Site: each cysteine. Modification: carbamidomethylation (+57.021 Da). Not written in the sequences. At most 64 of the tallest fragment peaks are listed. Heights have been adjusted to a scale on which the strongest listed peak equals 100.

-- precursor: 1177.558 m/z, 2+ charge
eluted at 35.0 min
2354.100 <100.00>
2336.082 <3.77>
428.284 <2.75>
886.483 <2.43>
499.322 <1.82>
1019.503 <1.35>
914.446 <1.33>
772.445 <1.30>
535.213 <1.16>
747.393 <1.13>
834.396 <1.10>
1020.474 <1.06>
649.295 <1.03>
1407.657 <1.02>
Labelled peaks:
y4	428.284
y5 +A	499.322
y7 +CL	772.445
y8 +N	886.483
b5	535.213
b8 +IVS	834.396
precursor	2354.100
Top hit: YAGQDIVSNASCTTNCLAPLAK, probability 90%
Mods: only the fixed ones
Calculated monoisotopic mass: 2353.1042 Da
Share of listed intensity explained: 91%
Bonds covered: 6 of 21
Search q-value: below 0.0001
Source protein: Glyceraldehyde-3-phosphate dehydrogenase A (gapA, P0A9B4)
Residues: 139-160
Observed mass: 2353.101 Da
Order taken from the database: Y1-D5, I6-S8, N9-T14, C16-L17, P19-K22

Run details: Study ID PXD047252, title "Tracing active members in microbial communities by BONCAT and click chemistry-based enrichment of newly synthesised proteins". The study's record names Saccharomyces cerevisiae and Escherichia coli str. K-12 substr. W3110. Sample details: extract: newly synthesised protein eluate (amino acid-blocked streptavidin beads). The sample was digested using trypsin. What were the spectra measured on? Bruker Daltonics timsTOF series.